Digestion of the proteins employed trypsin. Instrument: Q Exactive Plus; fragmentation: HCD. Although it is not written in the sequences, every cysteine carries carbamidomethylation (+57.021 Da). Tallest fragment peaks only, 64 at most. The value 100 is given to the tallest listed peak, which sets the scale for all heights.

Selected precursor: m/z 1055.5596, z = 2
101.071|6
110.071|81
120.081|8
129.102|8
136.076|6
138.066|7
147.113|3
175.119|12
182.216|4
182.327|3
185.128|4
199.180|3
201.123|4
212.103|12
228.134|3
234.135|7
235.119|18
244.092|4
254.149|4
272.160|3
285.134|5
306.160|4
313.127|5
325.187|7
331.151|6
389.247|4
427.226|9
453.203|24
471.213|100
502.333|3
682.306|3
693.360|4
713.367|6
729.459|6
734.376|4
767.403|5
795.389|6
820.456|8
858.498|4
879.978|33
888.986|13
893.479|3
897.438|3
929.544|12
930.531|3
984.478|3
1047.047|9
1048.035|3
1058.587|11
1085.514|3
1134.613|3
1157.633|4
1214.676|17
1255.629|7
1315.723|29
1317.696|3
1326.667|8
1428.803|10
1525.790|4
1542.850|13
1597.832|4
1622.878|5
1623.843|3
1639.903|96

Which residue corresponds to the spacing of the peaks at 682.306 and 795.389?
A gap of 113.083 fits leucine or isoleucine (L/I), residue mass 113.084.

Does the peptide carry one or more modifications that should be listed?
No, nothing to report.

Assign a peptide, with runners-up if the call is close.
WFHPNITGVEAENLLLTR (almost certain, 99%)

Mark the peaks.
Imm-H = 110.071 | Imm-F = 120.081 | y(1) = 175.119 | int. PN = 212.103 | int. NI = 228.134 | int. HP = 235.119 | int. EN = 244.092 | int. ITG-H2O = 254.149 | int. ITG = 272.160 | int. FH = 285.134 | a(2) = 306.160 | int. PNI = 325.187 | y(3) = 389.247 | b(3)-H2O = 453.203 | b(3) = 471.213 | y(4) = 502.333 | b(5) = 682.306 | y(6) = 729.459 | a(6) = 767.403 | b(6) = 795.389 | y(15)^2 = 820.456 | y(7) = 858.498 | y(16)-H2O^2 = 879.978 | y(16)^2 = 888.986 | y(8) = 929.544 | prec-NH3^2 = 1047.047 | y(9) = 1058.587 | y(10) = 1157.633 | y(11) = 1214.676 | y(12) = 1315.723 | y(13) = 1428.803 | y(14) = 1542.850 | y(15)-NH3 = 1622.878 | y(15) = 1639.903

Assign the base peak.
Ion b(3) is the peak at m/z 471.213: the first 3 residues (WFH), charge 1+.

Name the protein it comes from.
Tyrosine-protein phosphatase non-receptor type 11 (PTPN11, Q06124), residues 6 to 23.

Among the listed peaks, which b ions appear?
b3, b5 and b6.

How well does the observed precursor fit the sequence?
m/z (calc) = 1055.5576; error = +1.9 ppm.